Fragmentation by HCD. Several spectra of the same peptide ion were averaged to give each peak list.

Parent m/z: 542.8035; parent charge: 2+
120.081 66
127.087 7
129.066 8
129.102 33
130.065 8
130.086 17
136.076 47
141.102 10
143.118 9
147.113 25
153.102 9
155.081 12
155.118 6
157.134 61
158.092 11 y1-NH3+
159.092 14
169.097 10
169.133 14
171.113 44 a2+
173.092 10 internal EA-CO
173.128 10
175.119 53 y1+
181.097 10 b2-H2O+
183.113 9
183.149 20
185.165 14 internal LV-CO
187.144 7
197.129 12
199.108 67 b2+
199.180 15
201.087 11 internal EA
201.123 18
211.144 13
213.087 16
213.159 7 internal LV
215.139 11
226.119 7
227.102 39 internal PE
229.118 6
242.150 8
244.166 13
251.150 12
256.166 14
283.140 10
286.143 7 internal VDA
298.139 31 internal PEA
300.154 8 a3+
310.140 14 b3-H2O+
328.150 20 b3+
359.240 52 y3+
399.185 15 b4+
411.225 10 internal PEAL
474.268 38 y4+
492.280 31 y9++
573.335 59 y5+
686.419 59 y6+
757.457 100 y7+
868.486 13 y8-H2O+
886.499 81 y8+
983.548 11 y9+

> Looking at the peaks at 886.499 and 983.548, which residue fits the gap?
A gap of 97.049 fits proline (P), residue mass 97.053.

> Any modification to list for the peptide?
No.

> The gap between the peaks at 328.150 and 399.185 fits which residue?
Here the gap is 71.035, a match for alanine (A) with its residue mass of 71.037.

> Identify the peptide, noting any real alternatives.
#1 TPEALVDAIR [99%]